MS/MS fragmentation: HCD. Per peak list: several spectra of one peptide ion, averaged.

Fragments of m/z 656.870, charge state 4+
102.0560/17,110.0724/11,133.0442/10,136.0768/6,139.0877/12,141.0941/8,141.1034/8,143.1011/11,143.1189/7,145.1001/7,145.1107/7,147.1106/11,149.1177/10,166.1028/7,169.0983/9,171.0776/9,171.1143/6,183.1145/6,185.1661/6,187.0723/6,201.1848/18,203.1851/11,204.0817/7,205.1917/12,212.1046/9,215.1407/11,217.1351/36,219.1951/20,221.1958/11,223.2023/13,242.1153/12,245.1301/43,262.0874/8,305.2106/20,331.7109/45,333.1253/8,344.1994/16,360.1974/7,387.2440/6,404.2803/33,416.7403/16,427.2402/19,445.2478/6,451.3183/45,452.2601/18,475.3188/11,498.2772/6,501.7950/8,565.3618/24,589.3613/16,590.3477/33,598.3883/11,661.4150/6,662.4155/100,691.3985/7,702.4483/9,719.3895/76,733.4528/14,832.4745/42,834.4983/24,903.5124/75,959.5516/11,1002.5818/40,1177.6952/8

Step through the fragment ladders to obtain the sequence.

A neutral mass of 2623.451 Da follows from the precursor at m/z 656.870 with charge 4+.

Starting from water plus a proton (19.018), the y series reads from the C-terminus:
y1 451.3183: +432.3005 = K(+304.21)
y2 565.3618: +114.0435 = N
y3 662.4155: +97.0537 = P
y4 733.4528: +71.0373 = A
y5 834.4983: +101.0455 = T
y ion 1177.6952: +343.1969 = a gap, left open
From the end of the y ladder to the whole peptide (MH+): 1446.76 = a gap, left open

From the N-terminus, the b series, with one proton (1.007) as its origin:
b1 404.2803: +403.2730 = V with the terminal +304.21
b2 475.3188: +71.0385 = A
b3 590.3477: +115.0289 = D
b4 719.3895: +129.0418 = E
b5 832.4745: +113.0850 = L/I
b6 903.5124: +71.0379 = A
b7 1002.5818: +99.0694 = V

The complement of y 1177.6952 lies 445.19 from b 1002.5818: a gap, left open

Result: (+304.21)-VADELAV[445.19][343.1969]TAPNK(+304.21), incomplete where a mass is shown. Any L could be I.

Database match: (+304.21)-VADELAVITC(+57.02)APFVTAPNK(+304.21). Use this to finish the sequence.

The gap of 445.19 is ITC(+57.02)A, calculated 445.200.
The gap of 343.1969 is PFV, calculated 343.190.
Calculated mass 2623.450 Da; observed 2623.451 Da.

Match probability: 0.99
Assigned peaks:
| m/z | ion |
|---|---|
| 662.4155 | y3 |
| 719.3895 | b4 |
| 903.5124 | b6 |
| 451.3183 | y1 |
| 331.7109 | y3(2+) |
| 245.1301 | PF internal |
| 832.4745 | b5 |
| 1002.5818 | b7 |
| 217.1351 | PF-CO internal |
| 404.2803 | b1 |
| 590.3477 | b3 |
| 834.4983 | y5 |
| 565.3618 | y2 |
| 305.2106 | intact tag |
| 102.0560 | immonium E |
| 344.1994 | PFV internal |
| 733.4528 | y4 |
| 475.3188 | b2 |
| 215.1407 | IT internal |
| 133.0442 | immonium C(cam) |
| 169.0983 | AP internal |
| 212.1046 | PN internal |
| 262.0874 | TC(+57.02) internal |
| 333.1253 | TC(+57.02)A internal |
| 1177.6952 | y8 |
| 141.1034 | AP-CO internal |
| 691.3985 | a4 |
| 143.1189 | AV-CO internal |
| 187.0723 | AD internal |
| 445.2478 | PFVT internal |
| 171.1143 | AV internal |